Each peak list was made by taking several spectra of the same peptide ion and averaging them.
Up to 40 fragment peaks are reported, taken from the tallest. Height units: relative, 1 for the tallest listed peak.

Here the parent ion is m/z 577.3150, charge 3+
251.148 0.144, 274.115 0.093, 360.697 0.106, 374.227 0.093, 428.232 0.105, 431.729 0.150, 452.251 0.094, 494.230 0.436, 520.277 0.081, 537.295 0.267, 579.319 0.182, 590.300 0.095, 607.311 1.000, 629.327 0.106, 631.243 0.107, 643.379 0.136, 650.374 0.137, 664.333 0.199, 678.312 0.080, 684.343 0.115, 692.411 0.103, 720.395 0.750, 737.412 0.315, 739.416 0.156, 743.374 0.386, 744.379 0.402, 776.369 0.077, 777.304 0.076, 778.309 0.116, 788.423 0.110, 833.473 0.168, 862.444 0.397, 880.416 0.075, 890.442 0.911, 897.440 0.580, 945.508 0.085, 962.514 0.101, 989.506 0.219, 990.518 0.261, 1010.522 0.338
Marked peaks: 607.311 [b5] | 720.395 [b6] | 897.440 [y8] | 494.230 [b4] | 1010.522 [y9] | 737.412 [y7] | 537.295 [y5] | 579.319 [a5] | 833.473 [b7] | 251.148 [b2] | 650.374 [y6] | 788.423 [y14-NH3 2+] | 360.697 [b6 2+] | 274.115 [LC(cam) internal] | 374.227 [y4] | 520.277 [y5-NH3] | 880.416 [y8-NH3]
Suggested sequence: HIDQIILC(cam)SIYGVAK
Match probability: 99%
Runners-up: none
Modifications: carbamidomethylation on C8
Elemental formula: C78H128N20O22S
Matched intensity: 52%
Species: Zea mays
Order not fixed by the main ion series: H1-I2, D3-Q4, G12-K15

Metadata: Material from Zea mays was analysed. Precursor fragmentation: CID.